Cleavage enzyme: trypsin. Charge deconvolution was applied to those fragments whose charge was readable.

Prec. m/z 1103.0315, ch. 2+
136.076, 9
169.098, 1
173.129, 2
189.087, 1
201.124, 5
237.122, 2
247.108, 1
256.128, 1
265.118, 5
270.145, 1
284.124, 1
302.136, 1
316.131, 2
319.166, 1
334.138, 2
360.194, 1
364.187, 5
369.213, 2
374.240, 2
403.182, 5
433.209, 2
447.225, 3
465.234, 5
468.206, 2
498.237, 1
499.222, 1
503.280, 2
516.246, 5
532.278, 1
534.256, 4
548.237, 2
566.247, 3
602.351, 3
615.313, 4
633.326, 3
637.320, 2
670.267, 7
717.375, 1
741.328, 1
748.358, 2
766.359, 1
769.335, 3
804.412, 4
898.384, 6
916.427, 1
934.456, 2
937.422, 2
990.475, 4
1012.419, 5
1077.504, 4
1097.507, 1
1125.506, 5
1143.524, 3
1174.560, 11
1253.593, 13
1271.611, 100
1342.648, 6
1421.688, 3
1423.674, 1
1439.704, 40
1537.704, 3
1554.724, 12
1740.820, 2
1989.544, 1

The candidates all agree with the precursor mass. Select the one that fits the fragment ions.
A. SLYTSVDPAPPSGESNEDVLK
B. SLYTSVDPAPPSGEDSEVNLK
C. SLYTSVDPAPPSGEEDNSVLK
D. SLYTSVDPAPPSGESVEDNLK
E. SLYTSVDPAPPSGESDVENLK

E, namely SLYTSVDPAPPSGESDVENLK.

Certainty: 0.99
Assigned peaks: immonium Y (136.076); internal PA (169.098); a2 (173.129); internal TS (189.087); b2 (201.124); internal YT-CO (237.122); internal YT-H2O (247.108); internal YT (265.118); internal DPA (284.124); internal SVD (302.136); b3 (364.187); y3 (374.240); internal TSVD (403.182); b4-H2O (447.225); b4 (465.234); internal PPSGE (468.206); y4 (503.280); b5-H2O (534.256); y5 (602.351); b6-H2O (633.326); y6 (717.375); b7-H2O (748.358); b7 (766.359); y7 (804.412); b9 (934.456); y9 (990.475); y10 (1077.504); y11 (1174.560); y12-H2O (1253.593); y12 (1271.611); y13 (1342.648); y14-H2O (1421.688); y14 (1439.704); y15-NH3 (1537.704); y15 (1554.724); y17 (1740.820)